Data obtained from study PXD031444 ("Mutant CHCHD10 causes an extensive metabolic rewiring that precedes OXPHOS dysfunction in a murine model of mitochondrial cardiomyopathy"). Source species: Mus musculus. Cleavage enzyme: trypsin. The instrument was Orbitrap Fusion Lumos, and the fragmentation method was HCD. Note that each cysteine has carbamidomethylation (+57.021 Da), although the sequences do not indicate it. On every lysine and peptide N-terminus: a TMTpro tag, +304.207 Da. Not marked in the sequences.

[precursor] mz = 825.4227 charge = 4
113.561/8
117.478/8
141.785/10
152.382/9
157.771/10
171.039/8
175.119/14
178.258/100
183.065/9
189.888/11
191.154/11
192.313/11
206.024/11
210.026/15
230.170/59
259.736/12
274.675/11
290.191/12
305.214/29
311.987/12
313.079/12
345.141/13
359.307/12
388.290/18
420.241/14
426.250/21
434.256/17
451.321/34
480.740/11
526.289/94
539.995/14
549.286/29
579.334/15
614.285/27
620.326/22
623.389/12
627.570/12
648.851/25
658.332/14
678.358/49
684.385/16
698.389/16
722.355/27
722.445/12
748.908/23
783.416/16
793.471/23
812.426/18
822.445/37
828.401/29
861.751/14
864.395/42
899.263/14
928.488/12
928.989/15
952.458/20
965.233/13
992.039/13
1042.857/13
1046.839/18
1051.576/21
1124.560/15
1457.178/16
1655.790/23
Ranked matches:
  EDAEDKVTFPDNYDAEERDK (almost certain, 99%)
Mods: only the fixed ones; Calculated mass: 3297.6459 Da; Share of listed intensity explained: 45%; Bonds covered: 13 of 19; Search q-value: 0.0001; From protein: Inactive ADP-ribosyltransferase ARH2 (Adprhl1, Q8BGK2); Residues: 238-257; Organism: Mus musculus; Order not fixed by the main ion series: E4-D5, P10-D11, N12-D14, A15-E16, R18-D19
Ions assigned: 526.29 -> y6^2, 864.40 -> b5, 822.45 -> b9^2, 451.32 -> y1, 828.40 -> y11^2, 305.21 -> cleaved tag, 549.29 -> b2, 722.36 -> y9^2, 648.85 -> b6^2, 748.91 -> b8^2, 1655.79 -> y11, 620.33 -> b3, 426.25 -> y4^2, 1051.58 -> y6, 952.46 -> y13^2, 812.43 -> y15^3, 434.26 -> b1, 698.39 -> b7^2, 1124.56 -> b14^2, 928.99 -> b11^2 isotope, 928.49 -> b11^2, 722.45 -> y3, 274.68 -> y2-18^2